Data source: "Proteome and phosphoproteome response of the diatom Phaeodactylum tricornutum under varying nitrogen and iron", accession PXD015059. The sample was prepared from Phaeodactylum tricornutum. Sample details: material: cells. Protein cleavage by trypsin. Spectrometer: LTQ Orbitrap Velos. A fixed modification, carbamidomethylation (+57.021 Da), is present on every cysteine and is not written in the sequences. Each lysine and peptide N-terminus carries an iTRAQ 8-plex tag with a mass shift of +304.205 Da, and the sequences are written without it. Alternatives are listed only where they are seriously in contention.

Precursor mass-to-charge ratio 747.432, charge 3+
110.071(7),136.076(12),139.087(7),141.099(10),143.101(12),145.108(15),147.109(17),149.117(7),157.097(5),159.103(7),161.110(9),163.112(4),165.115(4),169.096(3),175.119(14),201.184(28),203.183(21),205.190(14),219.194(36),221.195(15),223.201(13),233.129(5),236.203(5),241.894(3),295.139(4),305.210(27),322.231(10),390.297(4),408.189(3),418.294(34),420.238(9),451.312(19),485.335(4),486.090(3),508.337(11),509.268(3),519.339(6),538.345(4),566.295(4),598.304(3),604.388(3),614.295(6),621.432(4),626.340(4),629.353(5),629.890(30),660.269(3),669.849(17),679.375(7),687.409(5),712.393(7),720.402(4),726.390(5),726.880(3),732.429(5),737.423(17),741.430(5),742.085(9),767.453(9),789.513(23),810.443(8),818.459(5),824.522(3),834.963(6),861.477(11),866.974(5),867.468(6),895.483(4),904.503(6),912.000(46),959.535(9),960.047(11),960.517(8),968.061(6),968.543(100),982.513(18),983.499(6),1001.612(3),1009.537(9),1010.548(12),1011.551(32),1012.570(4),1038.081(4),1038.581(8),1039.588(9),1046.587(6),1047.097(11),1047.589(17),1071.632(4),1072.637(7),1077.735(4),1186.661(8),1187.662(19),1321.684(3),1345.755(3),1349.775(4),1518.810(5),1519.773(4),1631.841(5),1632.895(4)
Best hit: LTSNFDAERIPAIGK (almost certain)
Formula: C86[13C]14H166N26[15N]2O29; Calculated monoisotopic mass: 2239.2786 Da; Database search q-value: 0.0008; Neutral mass: 2239.274 Da; Residues the ladder does not order: S3-F5, A7-R9, P11-A12
Fragment ions: {"y1+": 451.31, "y2+": 508.34, "y3+": 621.43, "y5+": 789.51, "y9++": 629.89, "y10++": 687.41, "y13++": 861.48, "y14++": 912.00, "b1+": 418.29, "b2+": 519.34, "b6+": 982.51, "b9++": 669.85, "b10++": 726.39, "b12++": 810.44, "b13++": 866.97, "b14++": 895.48, "y3-NH3+": 604.39, "b9-NH3+": 1321.68, "a1+": 390.30, "p-H2O+++": 741.43, "cleaved tag": 305.21, "b13++ M+1": 867.47}